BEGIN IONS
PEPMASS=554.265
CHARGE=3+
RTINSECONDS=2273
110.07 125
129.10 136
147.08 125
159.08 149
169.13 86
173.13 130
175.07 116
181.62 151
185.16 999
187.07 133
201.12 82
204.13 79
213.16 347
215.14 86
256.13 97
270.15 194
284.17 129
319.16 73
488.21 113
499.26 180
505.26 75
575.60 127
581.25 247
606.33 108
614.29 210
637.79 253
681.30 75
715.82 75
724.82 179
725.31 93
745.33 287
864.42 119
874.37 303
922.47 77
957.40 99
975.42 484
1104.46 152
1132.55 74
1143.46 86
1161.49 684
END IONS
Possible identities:
#1 IVSSIGETEMDSQHK: 99%
Formula: C68H113N19O27S
Monoisotopic mass: 1659.7774 Da
Observed mass: 1659.773 Da
Residues the ladder does not order: I1-V2, S12-Q13, H14-K15
Marked peaks: immonium H at 110.07 | y1-H2O at 129.10 | internal-SS-CO at 147.08 | internal-GE-CO at 159.08 | internal-SI-CO at 173.13 | internal-SS at 175.07 | a2 at 185.16 | internal-GE at 187.07 | internal-SI at 201.12 | b2 at 213.16 | y2 at 284.17 | y8²⁺ at 488.21 | y4 at 499.26 | y10²⁺ at 581.25 | y5 at 614.29 | y11²⁺ at 637.79 | y12²⁺ at 681.30 | y13-H2O²⁺ at 715.82 | y13²⁺ at 724.82 | y6 at 745.33 | y7 at 874.37 | y8 at 975.42 | y9 at 1104.46 | y10 at 1161.49

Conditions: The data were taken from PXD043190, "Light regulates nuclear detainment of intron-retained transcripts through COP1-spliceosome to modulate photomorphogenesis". The biological material was derived from Arabidopsis thaliana. Sample conditions: genotype: DCS2 overexpression (YFP tag); treatment: immunoprecipitation bait DCS2 (YFP tag). Cleaved with trypsin. MS instrument: Orbitrap Fusion | fragmentation: HCD.